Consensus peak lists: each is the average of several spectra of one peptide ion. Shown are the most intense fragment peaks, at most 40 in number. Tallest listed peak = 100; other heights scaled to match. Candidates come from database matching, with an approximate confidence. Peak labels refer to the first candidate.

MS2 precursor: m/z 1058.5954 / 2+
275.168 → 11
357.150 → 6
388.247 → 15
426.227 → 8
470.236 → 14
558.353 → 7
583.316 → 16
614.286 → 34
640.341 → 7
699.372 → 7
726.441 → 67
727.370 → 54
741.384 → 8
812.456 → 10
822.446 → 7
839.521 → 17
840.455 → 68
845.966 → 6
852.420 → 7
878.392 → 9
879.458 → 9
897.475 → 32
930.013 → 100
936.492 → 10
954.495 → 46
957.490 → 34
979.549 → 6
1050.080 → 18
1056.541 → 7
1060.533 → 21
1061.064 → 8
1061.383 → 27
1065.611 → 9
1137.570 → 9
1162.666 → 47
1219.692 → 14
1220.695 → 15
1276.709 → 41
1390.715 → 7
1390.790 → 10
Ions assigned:
275.168  y2 +QK
388.247  y3 +L
558.353  y5 +GL
726.441  y7 +PA
839.521  y8 +L
1065.611  y10 +PE
1162.666  y11 +P
1219.692  y12 +G
1276.709  y13 +G
845.966  y17++
930.013  y19++ +PA
979.549  y20++ +V
426.227  b5
614.286  b7 +GM
727.370  b8 +L
840.455  b9 +L
897.475  b10 +G
954.495  b11 +G
1390.715  b15
822.446  b9-H2O
879.458  b10-H2O
936.492  b11-H2O
699.372  a8
812.456  a9
1050.080  precursor-NH3++
357.150  internal PAGM
470.236  internal PAGML
583.316  internal PAGMLL
1220.695  y12 13C
Interpretation: TGVPAGMLLGGPPELPAGLLQK
Match confidence: confident, 99%
PTMs: none
Share of listed intensity explained: 83%
Bonds covered: 14 of 21
Order not shown by the fragments: T1-G2, P4-A5, G6-M7, P13-E14, P16-A17, G18-L19, Q21-K22

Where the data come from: Species sampled: Zea mays. Fragmentation technique: CID.